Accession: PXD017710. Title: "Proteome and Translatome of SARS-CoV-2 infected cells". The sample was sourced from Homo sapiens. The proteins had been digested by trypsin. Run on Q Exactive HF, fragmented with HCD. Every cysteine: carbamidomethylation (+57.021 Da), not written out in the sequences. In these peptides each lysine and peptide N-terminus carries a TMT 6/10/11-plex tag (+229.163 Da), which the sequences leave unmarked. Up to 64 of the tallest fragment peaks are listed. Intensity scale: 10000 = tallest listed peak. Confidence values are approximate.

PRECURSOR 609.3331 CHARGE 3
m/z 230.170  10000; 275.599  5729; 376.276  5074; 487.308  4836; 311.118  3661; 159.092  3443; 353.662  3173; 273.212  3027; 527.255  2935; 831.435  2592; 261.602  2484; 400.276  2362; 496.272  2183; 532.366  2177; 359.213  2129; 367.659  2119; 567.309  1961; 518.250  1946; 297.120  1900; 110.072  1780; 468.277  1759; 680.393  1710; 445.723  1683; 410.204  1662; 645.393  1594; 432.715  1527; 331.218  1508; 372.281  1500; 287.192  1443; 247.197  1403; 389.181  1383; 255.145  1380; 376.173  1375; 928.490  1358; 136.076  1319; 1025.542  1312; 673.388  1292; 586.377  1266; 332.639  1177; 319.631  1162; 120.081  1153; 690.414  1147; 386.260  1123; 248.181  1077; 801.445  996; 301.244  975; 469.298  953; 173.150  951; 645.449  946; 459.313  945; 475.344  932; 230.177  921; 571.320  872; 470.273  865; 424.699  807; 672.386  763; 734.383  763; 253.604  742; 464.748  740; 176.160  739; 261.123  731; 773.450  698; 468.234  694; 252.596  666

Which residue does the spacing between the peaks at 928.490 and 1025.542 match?
The residue matching the gap of 97.052 is proline (P), residue mass 97.053.

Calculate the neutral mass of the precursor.
Multiplying (m/z − 1.00728) by 3 gives a neutral mass of 1824.977 Da.

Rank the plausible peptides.
1. GLSWQPPPYTPTPR (99%)

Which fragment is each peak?
136.08 [imm. Y]; 159.09 [imm. W]; 230.17 [tag ion]; 255.15 [y2-NH3]; 287.19 [b1]; 372.28 [a2]; 400.28 [b2]; 459.31 [a3]; 464.75 [y8²⁺]; 469.30 [b3-H2O]; 470.27 [y4]; 487.31 [b3]; 571.32 [y5]; 645.39 [a4]; 673.39 [b4]; 734.38 [y6]; 773.45 [a5]; 801.45 [b5]; 831.44 [y7]; 928.49 [y8]; 1025.54 [y9]